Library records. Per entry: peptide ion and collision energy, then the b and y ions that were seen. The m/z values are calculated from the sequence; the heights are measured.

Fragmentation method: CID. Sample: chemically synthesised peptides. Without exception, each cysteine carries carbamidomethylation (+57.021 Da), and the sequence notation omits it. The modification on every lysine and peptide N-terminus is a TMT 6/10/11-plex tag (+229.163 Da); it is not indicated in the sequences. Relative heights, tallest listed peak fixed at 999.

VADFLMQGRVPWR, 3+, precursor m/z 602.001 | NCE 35
175.119 Th / 30 y1, 329.239 Th / 50 b1, 361.198 Th / 20 y2, 400.276 Th / 40 b2, 449.754 Th / 20 y7(2+), 458.251 Th / 160 y3, 515.303 Th / 759 b3, 557.319 Th / 100 y4,
571.816 Th / 20 y9(2+), 624.342 Th / 200 b9(2+), 645.350 Th / 999 y10(2+), 662.371 Th / 190 b4, 673.876 Th / 170 b10(2+), 702.864 Th / 40 y11(2+), 722.403 Th / 60 b11(2+), 738.382 Th / 230 y12(2+),
775.455 Th / 270 b5, 815.442 Th / 549 b12(2+), 906.496 Th / 80 b6, 1034.554 Th / 10 b7

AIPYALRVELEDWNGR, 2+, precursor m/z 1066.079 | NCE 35
301.207 Th / 50 b1, 346.183 Th / 20 y3, 414.291 Th / 240 b2, 511.344 Th / 10 b3, 532.263 Th / 999 y4, 557.353 Th / 10 b8(2+), 621.874 Th / 20 b9(2+), 647.290 Th / 220 y5,
674.407 Th / 40 b4, 678.416 Th / 20 b10(2+), 729.378 Th / 10 y12(2+), 742.937 Th / 30 b11(2+), 745.445 Th / 70 b5, 776.332 Th / 20 y6, 800.451 Th / 300 b12(2+), 858.529 Th / 50 b6,
859.436 Th / 190 y14(2+), 889.416 Th / 260 y7, 893.490 Th / 40 b13(2+), 915.979 Th / 20 y15(2+), 950.512 Th / 90 b14(2+), 979.023 Th / 70 b15(2+), 1014.630 Th / 80 b7, 1018.459 Th / 70 y8,
1113.698 Th / 20 b8, 1117.527 Th / 80 y9, 1242.741 Th / 260 b9, 1273.628 Th / 10 y10, 1355.825 Th / 30 b10, 1457.750 Th / 30 y12, 1484.867 Th / 210 b11, 1599.894 Th / 929 b12,
1717.866 Th / 30 y14, 1785.974 Th / 10 b13, 1957.038 Th / 50 b15

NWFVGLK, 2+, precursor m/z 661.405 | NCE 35
344.213 Th / 420 b1, 376.276 Th / 529 y1, 489.360 Th / 200 y2, 530.292 Th / 549 b2, 546.381 Th / 999 y3, 645.450 Th / 679 y4, 677.361 Th / 589 b3, 776.429 Th / 539 b4,
792.518 Th / 669 y5, 833.451 Th / 240 b5, 946.535 Th / 300 b6, 978.597 Th / 460 y6

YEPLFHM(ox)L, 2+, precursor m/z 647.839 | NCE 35
279.137 Th / 62 y2, 416.196 Th / 146 y3, 508.774 Th / 770 b6(2+), 522.276 Th / 146 b2, 563.265 Th / 62 y4, 582.292 Th / 999 b7(2+), 732.413 Th / 146 b4, 773.401 Th / 83 y6,
879.481 Th / 479 b5, 1016.540 Th / 166 b6